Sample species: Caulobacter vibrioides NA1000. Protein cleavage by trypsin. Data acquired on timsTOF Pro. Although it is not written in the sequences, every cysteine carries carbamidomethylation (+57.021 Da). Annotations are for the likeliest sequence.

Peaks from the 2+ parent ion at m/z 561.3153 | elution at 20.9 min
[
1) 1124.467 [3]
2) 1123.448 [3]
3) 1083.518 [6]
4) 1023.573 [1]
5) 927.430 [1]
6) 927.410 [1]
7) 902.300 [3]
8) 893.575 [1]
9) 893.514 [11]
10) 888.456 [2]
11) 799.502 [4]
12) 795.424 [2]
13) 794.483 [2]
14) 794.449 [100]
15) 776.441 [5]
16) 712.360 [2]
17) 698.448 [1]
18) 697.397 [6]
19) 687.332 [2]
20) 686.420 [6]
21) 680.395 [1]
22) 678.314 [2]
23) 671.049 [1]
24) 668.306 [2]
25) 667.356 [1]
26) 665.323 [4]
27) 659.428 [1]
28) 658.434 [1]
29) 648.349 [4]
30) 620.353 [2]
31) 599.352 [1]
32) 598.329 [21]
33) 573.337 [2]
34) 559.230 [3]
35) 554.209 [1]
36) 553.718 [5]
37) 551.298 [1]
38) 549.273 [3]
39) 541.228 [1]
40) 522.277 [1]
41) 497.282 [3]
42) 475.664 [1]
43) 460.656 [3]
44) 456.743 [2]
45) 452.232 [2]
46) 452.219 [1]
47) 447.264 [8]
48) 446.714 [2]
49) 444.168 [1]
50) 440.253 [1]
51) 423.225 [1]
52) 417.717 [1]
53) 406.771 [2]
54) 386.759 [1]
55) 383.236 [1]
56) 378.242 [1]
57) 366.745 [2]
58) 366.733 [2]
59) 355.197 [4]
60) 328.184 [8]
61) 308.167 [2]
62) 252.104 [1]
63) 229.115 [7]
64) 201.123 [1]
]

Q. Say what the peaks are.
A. {"y3": 383.236, "y5": 497.282, "y6": 598.329, "y7": 697.397, "y8": 794.449, "y9": 893.514, "y9++": 447.264, "b2": 229.115, "b3": 328.184, "y8-H2O": 776.441, "a2": 201.123, "internal PVTG": 355.197, "internal PVTGGH": 549.273}

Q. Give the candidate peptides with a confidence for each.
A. VEVPVTGGHVK
Probability correct: 0.99

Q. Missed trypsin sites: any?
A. Zero.

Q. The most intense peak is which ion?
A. mz=794.449; ion=y8; description=the last 8 residues (PVTGGHVK), charge 1+

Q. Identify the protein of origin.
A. Lysine--tRNA ligase (lysS, B8GXH3), residues 251 to 261.